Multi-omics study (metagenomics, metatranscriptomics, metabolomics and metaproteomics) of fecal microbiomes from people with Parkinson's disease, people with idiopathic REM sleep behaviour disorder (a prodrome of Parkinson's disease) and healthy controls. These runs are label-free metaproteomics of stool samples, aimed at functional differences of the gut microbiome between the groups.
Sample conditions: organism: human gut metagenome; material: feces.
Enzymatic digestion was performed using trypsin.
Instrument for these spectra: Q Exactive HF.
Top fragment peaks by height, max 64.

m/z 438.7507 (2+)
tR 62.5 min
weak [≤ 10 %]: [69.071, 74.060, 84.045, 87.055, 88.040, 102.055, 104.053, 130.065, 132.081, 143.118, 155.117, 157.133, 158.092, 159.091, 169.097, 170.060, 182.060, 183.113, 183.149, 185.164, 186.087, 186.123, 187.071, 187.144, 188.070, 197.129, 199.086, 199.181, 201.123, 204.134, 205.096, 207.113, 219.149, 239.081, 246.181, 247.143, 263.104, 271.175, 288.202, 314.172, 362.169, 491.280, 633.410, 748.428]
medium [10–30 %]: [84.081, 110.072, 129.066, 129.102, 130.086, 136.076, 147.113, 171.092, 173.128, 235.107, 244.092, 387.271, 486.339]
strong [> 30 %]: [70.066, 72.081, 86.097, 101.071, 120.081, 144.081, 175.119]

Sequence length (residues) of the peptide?
Length: 8 residues.

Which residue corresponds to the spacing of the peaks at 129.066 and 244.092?
Gap: 115.026 | Match: aspartate (D) | Residue mass: 115.027

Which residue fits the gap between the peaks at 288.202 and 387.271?
The spacing comes out at 99.069. That corresponds to valine (V), residue mass 99.068.

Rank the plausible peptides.
1. GADFVVIR (high)

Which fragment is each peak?
72.081: Imm-V | 86.097: Imm-L/I | 88.040: Imm-D | 101.071: a2 | 120.081: Imm-F | 129.066: b2 | 158.092: y1-NH3 | 175.119: y1 | 187.071: internal AD | 219.149: internal FV-CO | 235.107: internal DF-CO | 244.092: b3 | 247.143: internal FV | 263.104: internal DF | 271.175: y2-NH3 | 288.202: y2 | 362.169: internal DFV | 387.271: y3 | 486.339: y4 | 633.410: y5 | 748.428: y6

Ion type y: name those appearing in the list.
y1, y2, y3, y4, y5 and y6.

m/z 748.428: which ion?
The m/z 748.428 peak is y6, meaning the last 6 residues (DFVVIR), charge 1+.

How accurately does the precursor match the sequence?
The theoretical m/z is 438.7505, which gives an error of +0.4 ppm.